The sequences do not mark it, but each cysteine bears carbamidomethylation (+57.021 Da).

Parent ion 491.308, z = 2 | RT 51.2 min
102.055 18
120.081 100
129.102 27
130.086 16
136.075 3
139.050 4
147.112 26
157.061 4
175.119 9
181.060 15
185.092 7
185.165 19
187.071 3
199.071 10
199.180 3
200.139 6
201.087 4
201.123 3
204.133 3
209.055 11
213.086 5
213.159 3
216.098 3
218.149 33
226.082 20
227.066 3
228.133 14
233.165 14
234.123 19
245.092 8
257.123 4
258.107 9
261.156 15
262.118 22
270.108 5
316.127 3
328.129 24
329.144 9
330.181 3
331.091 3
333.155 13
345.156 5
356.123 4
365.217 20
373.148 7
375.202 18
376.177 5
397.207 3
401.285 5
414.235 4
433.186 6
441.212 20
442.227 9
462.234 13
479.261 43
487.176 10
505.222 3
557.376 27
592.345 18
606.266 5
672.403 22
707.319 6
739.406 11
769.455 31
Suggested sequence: IVPDGVLLR
Assignment confidence: 90%
PTMs: none; Chemical formula: C45H80N12O12; Share of listed intensity explained: 14%; Backbone bonds with an ion: 5 of 8; Source protein: Methyl-accepting transducer domain-containing protein (HMPREF9195_00883, A0AA87TFC8); Residues: 37-45; Observed mass: 980.601 Da; Residues the ladder does not order: I1-V2, G5-V6
Ions assigned:
m/z 175.119: y1
m/z 185.165: a2
m/z 213.159: b2
m/z 401.285: y3
m/z 557.376: y5
m/z 672.403: y6
m/z 769.455: y7
Apparently also in the isolation window: AGEAIIIVTTEDGGK [z=3] - y1 147.112, y2 204.133, b3 258.107, y3 261.156, b4 329.144, b5 442.227, y5 505.222, y7 707.319

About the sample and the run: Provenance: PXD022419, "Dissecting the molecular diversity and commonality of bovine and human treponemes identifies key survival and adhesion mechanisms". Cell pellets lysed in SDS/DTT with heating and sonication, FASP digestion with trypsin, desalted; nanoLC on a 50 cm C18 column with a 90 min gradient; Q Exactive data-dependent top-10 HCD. The sample: material: cell pellet. The sample was digested using trypsin. Recorded on Q Exactive.